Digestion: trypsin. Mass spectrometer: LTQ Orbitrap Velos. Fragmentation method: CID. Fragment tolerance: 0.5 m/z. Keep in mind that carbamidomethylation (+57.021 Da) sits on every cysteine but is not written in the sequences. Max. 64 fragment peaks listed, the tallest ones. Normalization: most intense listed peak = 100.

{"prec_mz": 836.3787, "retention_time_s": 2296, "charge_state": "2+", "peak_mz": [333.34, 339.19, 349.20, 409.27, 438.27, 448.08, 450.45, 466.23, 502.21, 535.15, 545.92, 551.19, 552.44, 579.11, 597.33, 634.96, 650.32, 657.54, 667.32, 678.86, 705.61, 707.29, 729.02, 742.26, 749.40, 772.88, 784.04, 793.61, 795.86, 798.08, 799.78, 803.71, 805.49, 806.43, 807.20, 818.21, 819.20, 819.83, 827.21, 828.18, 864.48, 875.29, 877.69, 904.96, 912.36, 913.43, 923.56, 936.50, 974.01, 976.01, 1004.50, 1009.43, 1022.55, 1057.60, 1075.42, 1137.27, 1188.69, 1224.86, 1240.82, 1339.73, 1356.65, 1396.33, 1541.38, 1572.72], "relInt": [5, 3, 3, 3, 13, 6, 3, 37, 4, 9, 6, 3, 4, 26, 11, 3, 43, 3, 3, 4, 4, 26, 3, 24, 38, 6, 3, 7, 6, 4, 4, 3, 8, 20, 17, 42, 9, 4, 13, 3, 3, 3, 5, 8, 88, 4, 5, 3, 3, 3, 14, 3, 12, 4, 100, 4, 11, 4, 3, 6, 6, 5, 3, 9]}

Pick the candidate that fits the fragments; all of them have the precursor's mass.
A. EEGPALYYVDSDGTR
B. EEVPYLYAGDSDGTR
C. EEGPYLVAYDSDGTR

Selected: A, EEGPALYYVDSDGTR.

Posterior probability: 99%
Fragment matches: 333.34: y3, 535.15: y5, 650.32: y6, 749.40: y7, 912.36: y8, 1075.42: y9, 1188.69: y10, 1356.65: y12, 678.86: y12^2, 707.29: y13^2, 597.33: b6, 923.56: b8, 1022.55: b9, 1057.60: y9-18, 466.23: b5-18, 579.11: b6-18, 742.26: b7-18, 1004.50: b9-18, 827.21: precursor-18^2, 913.43: y8 M+1